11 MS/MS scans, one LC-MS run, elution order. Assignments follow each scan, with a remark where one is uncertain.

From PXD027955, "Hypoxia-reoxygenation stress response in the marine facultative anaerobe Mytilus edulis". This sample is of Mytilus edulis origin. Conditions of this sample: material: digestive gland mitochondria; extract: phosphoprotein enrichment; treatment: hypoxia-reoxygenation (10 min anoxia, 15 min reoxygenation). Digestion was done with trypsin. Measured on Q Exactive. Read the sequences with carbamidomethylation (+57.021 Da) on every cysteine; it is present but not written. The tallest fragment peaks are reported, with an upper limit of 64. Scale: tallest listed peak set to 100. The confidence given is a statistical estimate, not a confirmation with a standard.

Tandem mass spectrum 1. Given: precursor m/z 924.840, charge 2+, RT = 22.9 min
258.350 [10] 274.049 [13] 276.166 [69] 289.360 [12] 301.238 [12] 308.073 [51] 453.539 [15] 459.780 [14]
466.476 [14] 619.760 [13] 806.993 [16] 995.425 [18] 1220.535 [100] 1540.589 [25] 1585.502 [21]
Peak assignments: y2 (276.166), y9 (995.425), y11 (1220.535), y13 (1540.589), b2 (308.073)
Call: CM[Oxidation]CCPQSGTETEDTR at M+1
P(correct): 0.85

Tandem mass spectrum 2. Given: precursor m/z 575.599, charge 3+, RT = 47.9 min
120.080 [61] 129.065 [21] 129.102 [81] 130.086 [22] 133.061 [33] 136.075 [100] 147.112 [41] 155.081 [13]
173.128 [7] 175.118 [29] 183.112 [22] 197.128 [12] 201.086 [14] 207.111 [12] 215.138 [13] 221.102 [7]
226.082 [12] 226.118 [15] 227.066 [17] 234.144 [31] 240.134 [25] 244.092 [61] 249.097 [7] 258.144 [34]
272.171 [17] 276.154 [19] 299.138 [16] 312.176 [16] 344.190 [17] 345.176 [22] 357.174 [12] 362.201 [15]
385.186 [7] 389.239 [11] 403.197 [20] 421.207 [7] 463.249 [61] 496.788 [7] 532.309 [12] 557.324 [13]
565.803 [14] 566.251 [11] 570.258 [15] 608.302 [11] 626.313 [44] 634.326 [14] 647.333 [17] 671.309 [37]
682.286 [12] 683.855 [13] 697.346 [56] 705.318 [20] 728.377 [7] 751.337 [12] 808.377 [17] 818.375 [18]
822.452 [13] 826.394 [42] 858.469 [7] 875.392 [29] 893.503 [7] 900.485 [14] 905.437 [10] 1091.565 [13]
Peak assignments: y1 (147.112), y2 (234.144), y3 (362.201), y4 (463.249), y5 (626.313), y6 (697.346), y7 (826.394), b2 (258.144), b3 (421.207), y1-H2O (129.102), y1-NH3 (130.086), y3-H2O (344.190), y3-NH3 (345.176), y5-H2O (608.302), y7-H2O (808.377), b2-H2O (240.134), b3-H2O (403.197), b6-H2O (751.337), AE internal (201.086), imm(Y) (136.075)
Call: EKYYNAEEAYTQSK at M+1
P(correct): 0.99

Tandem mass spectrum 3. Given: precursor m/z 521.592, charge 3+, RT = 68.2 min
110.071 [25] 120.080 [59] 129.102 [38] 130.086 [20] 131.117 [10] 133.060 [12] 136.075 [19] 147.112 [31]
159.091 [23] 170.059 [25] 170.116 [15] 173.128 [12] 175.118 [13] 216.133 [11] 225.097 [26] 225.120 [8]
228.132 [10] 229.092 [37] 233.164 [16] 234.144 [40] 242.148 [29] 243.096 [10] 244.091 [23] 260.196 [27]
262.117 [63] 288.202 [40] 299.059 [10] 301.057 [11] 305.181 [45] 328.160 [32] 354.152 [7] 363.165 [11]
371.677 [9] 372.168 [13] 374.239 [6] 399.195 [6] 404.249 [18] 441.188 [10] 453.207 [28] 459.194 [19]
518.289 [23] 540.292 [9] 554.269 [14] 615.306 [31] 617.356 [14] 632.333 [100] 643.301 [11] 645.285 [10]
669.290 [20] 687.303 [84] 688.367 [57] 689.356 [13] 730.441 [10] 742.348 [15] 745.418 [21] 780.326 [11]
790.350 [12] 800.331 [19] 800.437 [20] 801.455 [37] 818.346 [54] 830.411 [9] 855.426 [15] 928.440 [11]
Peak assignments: none made
Call: no reliable match

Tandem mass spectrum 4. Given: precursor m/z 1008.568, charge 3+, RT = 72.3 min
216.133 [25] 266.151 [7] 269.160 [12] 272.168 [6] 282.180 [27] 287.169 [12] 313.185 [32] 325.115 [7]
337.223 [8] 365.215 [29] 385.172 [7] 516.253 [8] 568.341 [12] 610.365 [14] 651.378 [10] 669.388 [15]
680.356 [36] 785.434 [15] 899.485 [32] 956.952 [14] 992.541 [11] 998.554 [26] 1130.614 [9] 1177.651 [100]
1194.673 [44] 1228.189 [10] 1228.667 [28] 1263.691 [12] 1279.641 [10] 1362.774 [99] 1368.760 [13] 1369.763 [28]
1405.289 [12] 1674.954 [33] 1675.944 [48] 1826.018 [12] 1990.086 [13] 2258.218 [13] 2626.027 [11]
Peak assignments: y2 (272.168), y5 (610.365), y8 (899.485), y9 (998.554), y11 (1194.673), y13 (1362.774), y16 (1674.954), y19 (1990.086), y23 2+ (1177.651), y24 2+ (1228.189), y25 2+ (1263.691), y27 2+ (1368.760), b2 (216.133), b3 (287.169), b6 (568.341), b7 (669.388), b3-H2O (269.160), b7-H2O (651.378), PPA internal (266.151), APL internal (282.180), PSK internal (313.185), PPAV internal (365.215), y16 M+1 (1675.944)
Call: SKAPLATPPAVSVEPSKPAPVVSTTPIQPR at M+1
P(correct): 0.90

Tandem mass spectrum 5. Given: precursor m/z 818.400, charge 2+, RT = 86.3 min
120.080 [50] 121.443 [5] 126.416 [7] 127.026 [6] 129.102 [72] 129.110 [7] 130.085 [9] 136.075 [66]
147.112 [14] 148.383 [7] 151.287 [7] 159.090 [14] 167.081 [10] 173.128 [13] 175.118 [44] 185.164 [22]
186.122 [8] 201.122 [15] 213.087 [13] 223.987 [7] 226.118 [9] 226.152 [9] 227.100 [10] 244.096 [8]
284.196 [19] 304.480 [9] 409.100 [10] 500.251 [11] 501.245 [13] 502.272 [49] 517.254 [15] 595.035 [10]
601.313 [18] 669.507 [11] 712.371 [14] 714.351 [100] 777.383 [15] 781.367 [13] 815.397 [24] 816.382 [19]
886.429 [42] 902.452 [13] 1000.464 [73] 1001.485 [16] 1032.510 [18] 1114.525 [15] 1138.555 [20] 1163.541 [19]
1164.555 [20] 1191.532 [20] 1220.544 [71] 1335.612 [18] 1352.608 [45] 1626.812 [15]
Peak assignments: y1 (175.118), y4 (502.272), y6 (714.351), y7 (815.397), y8 (886.429), y10 (1163.541), b3 (284.196), PD internal (213.087), imm(Y) (136.075)
Call: IGIMGYNATPDNVNR at M+1
P(correct): 0.99

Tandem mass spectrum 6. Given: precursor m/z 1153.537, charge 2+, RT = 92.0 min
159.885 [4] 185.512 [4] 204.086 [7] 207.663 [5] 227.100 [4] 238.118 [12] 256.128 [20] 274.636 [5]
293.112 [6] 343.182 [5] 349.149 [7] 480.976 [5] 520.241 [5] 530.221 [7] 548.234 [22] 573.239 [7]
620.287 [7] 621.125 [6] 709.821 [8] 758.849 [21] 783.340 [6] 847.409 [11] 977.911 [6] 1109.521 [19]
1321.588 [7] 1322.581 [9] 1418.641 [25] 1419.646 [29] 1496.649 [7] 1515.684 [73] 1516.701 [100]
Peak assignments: y5 (620.287), y7 (847.409), y9 (1109.521), y11 (1321.588), y12 (1418.641), y12 2+ (709.821), y13 (1515.684), PGT-H2O internal (238.118), PGT internal (256.128), PGTYE internal (548.234), y11 M+1 (1322.581), y12 M+1 (1419.646)
Call: IEPGTYEPPPDFDNISEEQK at M+1
P(correct): 0.90

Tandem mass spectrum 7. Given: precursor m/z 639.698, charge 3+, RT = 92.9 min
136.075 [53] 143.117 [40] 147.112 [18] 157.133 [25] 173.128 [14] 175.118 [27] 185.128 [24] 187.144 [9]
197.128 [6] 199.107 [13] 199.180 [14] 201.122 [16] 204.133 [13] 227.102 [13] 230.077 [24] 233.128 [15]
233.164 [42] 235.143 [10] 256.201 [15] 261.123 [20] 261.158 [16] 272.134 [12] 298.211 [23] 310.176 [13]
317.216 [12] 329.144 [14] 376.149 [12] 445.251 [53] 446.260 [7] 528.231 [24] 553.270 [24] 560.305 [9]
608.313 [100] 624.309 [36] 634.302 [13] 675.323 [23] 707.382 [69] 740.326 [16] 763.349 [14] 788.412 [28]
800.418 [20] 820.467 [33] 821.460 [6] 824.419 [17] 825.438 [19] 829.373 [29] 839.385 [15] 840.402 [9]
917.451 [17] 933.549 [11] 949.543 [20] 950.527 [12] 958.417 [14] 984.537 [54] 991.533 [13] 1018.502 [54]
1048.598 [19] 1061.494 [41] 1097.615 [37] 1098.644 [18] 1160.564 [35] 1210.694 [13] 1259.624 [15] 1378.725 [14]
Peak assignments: none made
Call: no confident match

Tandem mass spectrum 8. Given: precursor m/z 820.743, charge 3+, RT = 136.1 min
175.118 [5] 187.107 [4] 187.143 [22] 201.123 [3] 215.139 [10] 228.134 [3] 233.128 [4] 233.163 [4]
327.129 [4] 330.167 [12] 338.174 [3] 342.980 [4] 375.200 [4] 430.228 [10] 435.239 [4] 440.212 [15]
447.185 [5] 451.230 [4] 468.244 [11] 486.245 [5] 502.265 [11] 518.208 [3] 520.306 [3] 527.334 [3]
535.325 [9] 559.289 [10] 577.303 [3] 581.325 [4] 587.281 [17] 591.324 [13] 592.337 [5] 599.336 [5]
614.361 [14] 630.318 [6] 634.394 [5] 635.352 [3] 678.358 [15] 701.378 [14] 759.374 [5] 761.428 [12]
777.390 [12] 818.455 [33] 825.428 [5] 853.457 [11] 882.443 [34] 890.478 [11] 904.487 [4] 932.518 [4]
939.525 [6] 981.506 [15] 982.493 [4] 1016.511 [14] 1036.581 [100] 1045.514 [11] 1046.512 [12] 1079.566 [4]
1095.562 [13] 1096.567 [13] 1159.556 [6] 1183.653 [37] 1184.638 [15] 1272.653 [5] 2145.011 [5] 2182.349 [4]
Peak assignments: y1 (175.118), y3 (435.239), y5 (591.324), y6 (678.358), y7 (825.428), y8 (882.443), y9 (1045.514), y10 (1159.556), y11 (1272.653), b2 (215.139), b3 (330.167), b6 (599.336), y6-CH4SO (614.361), y7-CH4SO (761.428), y8-CH4SO (818.455), y10-CH4SO (1095.562), b5-H2O (468.244), b6-H2O (581.325), a2 (187.143), y9 M+1 (1046.512), y10-CH4SO M+1 (1096.567)
Call: TIDVGIVSSEDALNYGFSGVM[Oxidation]LR at M+1
P(correct): 0.99

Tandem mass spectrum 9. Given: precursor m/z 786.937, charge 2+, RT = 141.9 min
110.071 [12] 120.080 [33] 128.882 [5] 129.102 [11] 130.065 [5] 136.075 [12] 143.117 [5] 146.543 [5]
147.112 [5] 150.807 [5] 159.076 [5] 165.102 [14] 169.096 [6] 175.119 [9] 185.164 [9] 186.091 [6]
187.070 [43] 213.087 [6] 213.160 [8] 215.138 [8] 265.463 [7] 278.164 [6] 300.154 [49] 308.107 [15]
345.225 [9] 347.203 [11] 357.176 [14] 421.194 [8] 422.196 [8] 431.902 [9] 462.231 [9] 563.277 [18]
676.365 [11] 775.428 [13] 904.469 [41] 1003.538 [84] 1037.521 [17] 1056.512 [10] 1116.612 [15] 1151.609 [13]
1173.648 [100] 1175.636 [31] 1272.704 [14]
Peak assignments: y1 (175.119), y3 (347.203), y4 (462.231), y5 (563.277), y6 (676.365), y7 (775.428), y8 (904.469), y9 (1003.538), y10 (1116.612), y11 (1173.648), y12 (1272.704), b2 (187.070), b3 (300.154), a2 (159.076), LV-CO internal (185.164), LV internal (213.160), LT internal (215.138)
Call: GELVGIVEVLTDTAR at M+1
P(correct): 0.99

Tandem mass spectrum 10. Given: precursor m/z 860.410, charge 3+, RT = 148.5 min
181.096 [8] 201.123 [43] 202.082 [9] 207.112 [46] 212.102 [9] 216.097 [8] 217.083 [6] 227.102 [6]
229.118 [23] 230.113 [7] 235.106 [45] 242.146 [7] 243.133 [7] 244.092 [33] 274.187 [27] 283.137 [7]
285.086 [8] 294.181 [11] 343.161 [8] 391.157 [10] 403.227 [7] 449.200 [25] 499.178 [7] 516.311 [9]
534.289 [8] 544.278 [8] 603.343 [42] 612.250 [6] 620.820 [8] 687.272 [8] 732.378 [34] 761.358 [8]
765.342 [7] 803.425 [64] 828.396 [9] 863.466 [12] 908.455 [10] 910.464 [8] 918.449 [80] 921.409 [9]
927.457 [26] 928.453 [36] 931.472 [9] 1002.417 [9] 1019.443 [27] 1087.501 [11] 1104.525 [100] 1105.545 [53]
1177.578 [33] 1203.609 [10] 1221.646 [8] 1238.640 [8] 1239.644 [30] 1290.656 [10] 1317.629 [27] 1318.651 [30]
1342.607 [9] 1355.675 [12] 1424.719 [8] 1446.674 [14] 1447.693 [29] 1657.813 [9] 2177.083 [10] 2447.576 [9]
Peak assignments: y2 (274.187), y3 (403.227), y4 (516.311), y5 (603.343), y6 (732.378), y7 (803.425), y8 (918.449), y9 (1104.525), y10 (1203.609), y12 (1317.629), y13 (1446.674), b2 (229.118), b3 (343.161), b9 (1019.443), y9-NH3 (1087.501), b6-NH3 (612.250), b9-NH3 (1002.417), a2 (201.123), NS internal (202.082), SQ internal (216.097), ES internal (217.083), IE internal (243.133), DQ internal (244.092), DQF internal (391.157)
Call: DLNSQADQFIEGGVWDAESLEVR at M+1
P(correct): 0.99

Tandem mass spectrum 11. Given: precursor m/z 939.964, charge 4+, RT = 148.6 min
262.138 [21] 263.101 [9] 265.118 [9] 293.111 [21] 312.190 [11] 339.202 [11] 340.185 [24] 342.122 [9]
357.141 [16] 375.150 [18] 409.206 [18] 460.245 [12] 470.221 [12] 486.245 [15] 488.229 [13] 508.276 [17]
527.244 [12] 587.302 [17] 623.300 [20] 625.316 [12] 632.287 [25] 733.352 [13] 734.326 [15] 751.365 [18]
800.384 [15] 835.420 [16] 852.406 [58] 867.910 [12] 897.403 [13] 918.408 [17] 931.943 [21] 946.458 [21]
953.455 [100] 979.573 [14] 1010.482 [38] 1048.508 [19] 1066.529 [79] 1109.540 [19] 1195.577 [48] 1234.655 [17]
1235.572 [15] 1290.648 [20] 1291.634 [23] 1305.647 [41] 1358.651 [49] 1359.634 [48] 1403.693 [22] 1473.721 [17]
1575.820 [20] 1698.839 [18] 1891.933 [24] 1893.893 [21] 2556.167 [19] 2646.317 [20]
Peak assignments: y2 (262.138), y3 (409.206), y4 (508.276), y5 (623.300), y6 (751.365), y7 (852.406), y8 (953.455), y9 (1066.529), y10 (1195.577), y11 (1358.651), b4 (375.150), b5 (488.229), b6 (587.302), b17 (1891.933), b17 2+ (946.458), y6-H2O (733.352), y6-NH3 (734.326), b4-H2O (357.141), b5-H2O (470.221), FD internal (263.101), YT internal (265.118), YE internal (293.111), PEI internal (340.185), PEIYE internal (632.287)
Call: TASDIVAWVN[Deamidated]DRYTANLPAPEIYEITTQDVFDK
P(correct): 0.50
Competing matches: TASDIVAWVNDRYTAN[Deamidated]LPAPEIYEITTQDVFDK (0.40)